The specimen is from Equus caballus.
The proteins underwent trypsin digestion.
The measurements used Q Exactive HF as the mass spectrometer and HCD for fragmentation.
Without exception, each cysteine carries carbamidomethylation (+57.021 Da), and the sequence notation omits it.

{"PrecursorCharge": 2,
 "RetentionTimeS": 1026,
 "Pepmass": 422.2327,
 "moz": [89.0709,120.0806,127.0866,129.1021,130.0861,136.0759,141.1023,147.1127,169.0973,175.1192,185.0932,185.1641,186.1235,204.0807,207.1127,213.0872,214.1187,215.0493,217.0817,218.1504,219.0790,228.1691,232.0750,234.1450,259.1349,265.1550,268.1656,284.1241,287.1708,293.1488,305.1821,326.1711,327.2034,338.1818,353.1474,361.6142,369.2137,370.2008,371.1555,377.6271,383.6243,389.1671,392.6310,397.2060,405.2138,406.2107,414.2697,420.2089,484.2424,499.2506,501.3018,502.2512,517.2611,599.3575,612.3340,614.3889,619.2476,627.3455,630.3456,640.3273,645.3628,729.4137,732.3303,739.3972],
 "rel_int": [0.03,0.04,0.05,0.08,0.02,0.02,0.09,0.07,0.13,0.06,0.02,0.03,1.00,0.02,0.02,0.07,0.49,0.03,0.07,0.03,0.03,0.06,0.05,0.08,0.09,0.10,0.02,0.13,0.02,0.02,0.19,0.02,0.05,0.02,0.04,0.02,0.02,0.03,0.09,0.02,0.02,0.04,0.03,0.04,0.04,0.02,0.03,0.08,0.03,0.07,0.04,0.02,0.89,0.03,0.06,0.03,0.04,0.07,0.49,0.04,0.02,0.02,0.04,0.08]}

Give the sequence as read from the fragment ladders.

The precursor, m/z 422.2327 with charge state 2+, has neutral mass 842.451 Da.

Here is the y series, read from the C-terminus and starting from water plus a proton (19.018):
y1 147.1127: +128.0949 = K
y2 234.1450: +87.0323 = S
y3 305.1821: +71.0371 = A
y4 420.2089: +115.0268 = D
y5 517.2611: +97.0522 = P
y6 630.3456: +113.0845 = L/I
y7 729.4137: +99.0681 = V
Step from the final y ion to the whole peptide (MH+): 114.04 = N

Beginning at a proton (1.007), read the b ions from the N-terminus:
b2 214.1187: +213.1114 = perhaps G + R, or N + V (order unknown)
b3 327.2034: +113.0847 = L/I

The matching peptide is NVIPDASK; 842.450 Da is its calculated mass. The masses do not tell L from I, so that choice is not read from the ladders.

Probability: 99%
Ions assigned:
ion	m/z
y(1)	147.1127
y(2)	234.1450
y(3)	305.1821
y(4)	420.2089
y(5)	517.2611
y(5)²⁺	259.1349
y(6)	630.3456
y(7)	729.4137
b(2)	214.1187
b(3)	327.2034
y(1)-H2O	129.1021
y(1)-NH3	130.0861
y(3)-H2O	287.1708
y(5)-H2O	499.2506
y(6)-H2O	612.3340
a(2)	186.1235
internal PD-CO	185.0932
internal PD	213.0872
internal PDA	284.1241
internal IPD	326.1711
internal PDAS	371.1555
internal IPDA	397.2060